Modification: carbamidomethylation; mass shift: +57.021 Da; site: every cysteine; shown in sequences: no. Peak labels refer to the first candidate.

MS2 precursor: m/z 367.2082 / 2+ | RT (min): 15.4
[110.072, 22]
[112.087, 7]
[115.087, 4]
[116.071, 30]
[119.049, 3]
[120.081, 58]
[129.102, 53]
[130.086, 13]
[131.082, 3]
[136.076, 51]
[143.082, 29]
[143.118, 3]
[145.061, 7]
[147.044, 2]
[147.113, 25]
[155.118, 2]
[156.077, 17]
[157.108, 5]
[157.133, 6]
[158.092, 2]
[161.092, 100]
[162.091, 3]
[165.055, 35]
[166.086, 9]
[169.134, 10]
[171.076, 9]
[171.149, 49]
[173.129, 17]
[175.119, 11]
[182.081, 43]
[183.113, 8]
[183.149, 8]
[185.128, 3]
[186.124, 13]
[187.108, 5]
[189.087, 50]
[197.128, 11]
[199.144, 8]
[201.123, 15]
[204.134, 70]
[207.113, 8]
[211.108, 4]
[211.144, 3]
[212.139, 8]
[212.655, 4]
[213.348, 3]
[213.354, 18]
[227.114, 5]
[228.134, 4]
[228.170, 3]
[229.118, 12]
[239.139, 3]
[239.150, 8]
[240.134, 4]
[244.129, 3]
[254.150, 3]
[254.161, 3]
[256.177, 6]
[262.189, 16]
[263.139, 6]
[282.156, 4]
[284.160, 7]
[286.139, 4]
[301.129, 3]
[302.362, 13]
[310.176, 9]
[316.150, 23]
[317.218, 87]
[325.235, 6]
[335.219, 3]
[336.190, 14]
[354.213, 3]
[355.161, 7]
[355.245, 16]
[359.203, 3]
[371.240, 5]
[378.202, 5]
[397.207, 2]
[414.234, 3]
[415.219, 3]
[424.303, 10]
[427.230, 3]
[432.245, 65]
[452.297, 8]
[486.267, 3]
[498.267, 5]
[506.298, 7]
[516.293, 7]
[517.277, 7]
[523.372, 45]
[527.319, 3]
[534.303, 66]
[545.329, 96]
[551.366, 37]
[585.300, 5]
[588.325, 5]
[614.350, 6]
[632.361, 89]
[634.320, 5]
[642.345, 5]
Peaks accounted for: 147.113 y1, 204.134 y2, 317.218 y3, 432.245 y4, 545.329 y5, 632.361 y6, 189.087 b2, 129.102 y1-H2O, 130.086 y1-NH3, 186.124 y2-H2O, 187.108 y2-NH3, 414.234 y4-H2O, 415.219 y4-NH3, 527.319 y5-H2O, 614.350 y6-H2O, 171.076 b2-H2O, 284.160 b3-H2O, 161.092 a2, 286.139 int DLG, 316.150 int SID
Top candidate: TSIDLGK (medium)
Precursor neutral mass: 732.402 Da

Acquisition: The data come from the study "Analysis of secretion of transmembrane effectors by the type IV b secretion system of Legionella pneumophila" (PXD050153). Sample: Legionella pneumophila. The peptides come from proteins digested with trypsin. Instrument: Q Exactive, HCD.